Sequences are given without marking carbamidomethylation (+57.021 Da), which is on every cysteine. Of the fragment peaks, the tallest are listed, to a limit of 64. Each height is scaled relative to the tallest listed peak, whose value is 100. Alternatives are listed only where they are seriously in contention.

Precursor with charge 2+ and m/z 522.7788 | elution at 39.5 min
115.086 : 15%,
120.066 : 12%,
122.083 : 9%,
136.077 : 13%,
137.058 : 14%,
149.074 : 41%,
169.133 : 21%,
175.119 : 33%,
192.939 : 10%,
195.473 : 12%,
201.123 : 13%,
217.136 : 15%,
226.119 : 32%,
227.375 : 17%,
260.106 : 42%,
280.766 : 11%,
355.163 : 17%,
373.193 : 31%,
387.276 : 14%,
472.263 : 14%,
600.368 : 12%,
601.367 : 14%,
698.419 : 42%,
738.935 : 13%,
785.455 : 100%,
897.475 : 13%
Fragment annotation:
  175.119 y1 +R
  387.276 y3 +VI
  601.367 y5 +VD
  698.419 y6 +P
  785.455 y7 +S
  260.106 b2 +MQ
Best candidate: MQSPVDVIR
Assignment confidence: secure
Calculated monoisotopic mass: 1043.5434 Da | Precursor mass error: -0.3 ppm | Intensity explained: 42% | Organism: Homo sapiens | Residues whose order the peaks leave open: M1-Q2, V5-D6, V7-I8

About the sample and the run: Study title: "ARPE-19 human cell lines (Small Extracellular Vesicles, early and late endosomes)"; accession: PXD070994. organism=Homo sapiens. The study asks how LAMP2A, whose levels decline with aging, affects endosomal maturation, the protein content of endosomes and the exosome pathway in retinal pigment epithelial cells. Wild-type and knockout ARPE-19 cells were compared by label-free proteomics of small extracellular vesicles, early endosomes and late endosomes. The proteins were cleaved with trypsin. MS/MS acquired on Q Exactive HF.